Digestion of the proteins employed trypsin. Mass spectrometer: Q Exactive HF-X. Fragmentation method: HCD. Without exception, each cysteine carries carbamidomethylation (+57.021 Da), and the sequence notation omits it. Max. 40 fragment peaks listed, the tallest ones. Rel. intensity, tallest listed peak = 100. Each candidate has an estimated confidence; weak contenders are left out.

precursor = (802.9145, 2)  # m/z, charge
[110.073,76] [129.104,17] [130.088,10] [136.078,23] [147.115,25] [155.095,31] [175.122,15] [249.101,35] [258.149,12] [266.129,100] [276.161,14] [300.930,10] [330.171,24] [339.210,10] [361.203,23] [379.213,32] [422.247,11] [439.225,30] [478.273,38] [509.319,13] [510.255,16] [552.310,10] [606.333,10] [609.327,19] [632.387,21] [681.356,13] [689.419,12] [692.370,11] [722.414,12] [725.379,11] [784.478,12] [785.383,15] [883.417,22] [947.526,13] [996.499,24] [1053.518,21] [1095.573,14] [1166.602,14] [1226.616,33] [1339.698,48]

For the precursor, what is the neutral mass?
Computed: 1603.814 Da. Method: (m/z − 1.00728) × 2.

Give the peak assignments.
147.115: y1 | 276.161: y2 | 439.225: y3 | 552.310: y4 | 681.356: y5 | 883.417: y7 | 996.499: y8 | 1095.573: y9 | 1226.616: y10 | 1339.698: y11 | 266.129: b2 | 379.213: b3 | 510.255: b4 | 609.327: b5 | 722.414: b6 | 1053.518: b9 | 1166.602: b10 | 129.104: y1-18 | 130.088: y1-17 | 258.149: y2-18 | 725.379: y12-18^2 | 249.101: b2-17 | 361.203: b3-18 | 110.073: Imm-H | 136.078: Imm-Y

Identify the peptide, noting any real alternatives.
1) HQIMVISDEIYEK (99%)

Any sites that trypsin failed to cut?
No missed sites.

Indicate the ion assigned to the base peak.
You are looking at b2 at m/z 266.129, which corresponds to the first 2 residues (HQ), charge 1+.